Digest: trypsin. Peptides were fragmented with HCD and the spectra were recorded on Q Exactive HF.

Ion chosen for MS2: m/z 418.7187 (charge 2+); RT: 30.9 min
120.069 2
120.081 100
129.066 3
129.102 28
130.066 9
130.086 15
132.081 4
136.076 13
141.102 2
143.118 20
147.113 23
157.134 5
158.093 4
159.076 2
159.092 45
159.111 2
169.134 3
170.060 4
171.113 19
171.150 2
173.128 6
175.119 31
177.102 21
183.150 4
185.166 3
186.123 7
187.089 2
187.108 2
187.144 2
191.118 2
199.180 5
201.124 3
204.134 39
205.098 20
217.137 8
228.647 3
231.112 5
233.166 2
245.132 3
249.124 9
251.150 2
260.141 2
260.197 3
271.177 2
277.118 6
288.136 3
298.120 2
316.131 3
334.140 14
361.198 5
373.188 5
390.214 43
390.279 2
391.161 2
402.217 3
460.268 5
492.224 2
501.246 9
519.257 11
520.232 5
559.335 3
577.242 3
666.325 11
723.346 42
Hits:
- LGFEWGK | secure, 99%
PTMs: none
Formula: C41H57N9O10
Calculated mass: 835.4228 Da
Explained intensity: 74%
Bond coverage: 6 of 6
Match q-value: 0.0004
Precursor neutral mass: 835.423 Da
Order not fixed by the main ion series: none
Peak labels: {"imm F": 120.081, "y1-H2O": 129.102, "y1-NH3": 130.086, "a2": 143.118, "y1": 147.113, "imm W": 159.092, "b2": 171.113, "internal-GF-CO": 177.102, "y2-H2O": 186.123, "y2-NH3": 187.108, "y2": 204.134, "internal-GF": 205.098, "internal-FE-CO": 249.124, "internal-FE": 277.118, "internal-EW-CO": 288.136, "internal-EW-H2O": 298.120, "internal-EW": 316.131, "internal-GFE": 334.140, "y3-NH3": 373.188, "y3": 390.214, "y4-H2O": 501.246, "y4": 519.257, "y5": 666.325, "y6": 723.346}